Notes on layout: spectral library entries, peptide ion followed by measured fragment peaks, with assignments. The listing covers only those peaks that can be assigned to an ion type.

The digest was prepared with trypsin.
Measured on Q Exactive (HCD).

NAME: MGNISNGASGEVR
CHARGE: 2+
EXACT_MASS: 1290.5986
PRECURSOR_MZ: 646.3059
# ProductMz	relative abundance	Ion
102.056	5	immonium E
104.053	35	immonium M
172.072	12	GN internal
175.120	16	y1+
189.070	15	b2+
200.140	20	NI-CO internal
228.136	6	NI internal
274.188	23	y2+
275.115	7	a3+
303.113	87	b3+
372.189	8	GNIS internal
388.203	25	a4+
416.200	6	b4+
460.254	10	y4+
547.287	21	y5+
618.325	10	y6+
675.346	37	y7+
789.389	36	y8+
858.409	8	y9-H2O+
859.398	13	y9-NH3+
876.420	100	y9+
989.509	12	y10+
Probability: 99%

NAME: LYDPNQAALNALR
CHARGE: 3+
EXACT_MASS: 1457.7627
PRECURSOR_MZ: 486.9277
# ProductMz	relative abundance	Ion
101.071	20	immonium Q
136.076	43	immonium Y
157.134	10	AL-CO internal
158.093	7	y1-NH3+
175.119	33	y1+
185.129	7	AL internal
212.104	31	PN internal
249.161	39	a2+
271.177	11	y2-NH3+
277.156	10	b2+
288.204	8	y2+
299.172	14	ALN internal
327.130	8	DPN internal
340.162	25	PNQ internal
359.242	16	y3+
370.212	7	AALN internal
392.183	32	b3+
411.199	8	PNQA internal
456.257	13	y4-NH3+
473.285	72	y4+
489.237	9	b4+
586.369	79	y5+
603.279	12	b5+
657.406	100	y6+
728.443	43	y7+
731.339	20	b6+
Probability: 99%

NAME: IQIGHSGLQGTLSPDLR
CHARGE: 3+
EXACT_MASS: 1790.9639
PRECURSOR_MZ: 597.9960
# ProductMz	relative abundance	Ion
175.118	7	y1+
195.088	10	GH internal
225.123	14	b2-NH3+
242.149	33	b2+
288.203	100	y2+
500.283	23	y4+
587.313	47	y5+
693.365	17	b7+
700.398	33	y6+
858.469	55	y8+
1092.575	14	b11+
1243.660	12	y12+
Probability: 99%